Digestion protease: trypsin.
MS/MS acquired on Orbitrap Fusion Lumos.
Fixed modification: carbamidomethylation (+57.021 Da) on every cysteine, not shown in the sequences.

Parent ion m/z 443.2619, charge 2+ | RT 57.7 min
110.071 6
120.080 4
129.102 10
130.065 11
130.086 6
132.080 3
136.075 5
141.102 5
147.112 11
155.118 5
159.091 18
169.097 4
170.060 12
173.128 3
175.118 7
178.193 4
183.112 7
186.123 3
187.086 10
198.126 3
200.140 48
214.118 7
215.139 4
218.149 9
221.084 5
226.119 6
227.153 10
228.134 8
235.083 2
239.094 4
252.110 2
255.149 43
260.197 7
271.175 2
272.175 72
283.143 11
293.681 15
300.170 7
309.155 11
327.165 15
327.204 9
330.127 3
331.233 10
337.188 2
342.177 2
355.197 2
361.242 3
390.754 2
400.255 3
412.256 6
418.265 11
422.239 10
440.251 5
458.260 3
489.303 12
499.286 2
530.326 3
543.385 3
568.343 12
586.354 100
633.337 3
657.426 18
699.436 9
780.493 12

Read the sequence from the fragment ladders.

Precursor m/z = 443.2619, charge = 2+, neutral mass = 884.509 Da.

y ladder from the C-terminus, baseline water + proton = 19.018:
y1 147.112: +128.094 = K
y2 260.197: +113.085 = L/I
y3 361.242: +101.045 = T
y4 418.265: +57.023 = G
y5 489.303: +71.038 = A
y6 586.354: +97.051 = P
y7 699.436: +113.082 = L/I
The whole peptide (MH+) lies 186.08 above the last y ion, matching W

Match: WLPAGTLK, calculated mass 884.512 Da. Caveat: nothing in these steps tells L from I.

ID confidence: 0.99
Peak identities:
y6 586.35
a2 272.18
Imm-W 159.09
y6(2+) 293.68
int. PAGT 327.17
y5 489.30
y6-H2O 568.34
y1 147.11
y4 418.27
y1-H2O 129.10
y7 699.44
b2 300.17
y2 260.20
y1-NH3 130.09
int. PAG 226.12
int. PA-CO 141.10
int. PAGTL 440.25
int. PA 169.10
int. TL 215.14
y4-H2O 400.26
y3 361.24
Probably mixed in: NLNVILAK, charge 2, m/z 442.78; its peaks: y2 218.15, b2 228.13, y3 331.23, b3 342.18, y5 543.39, y6 657.43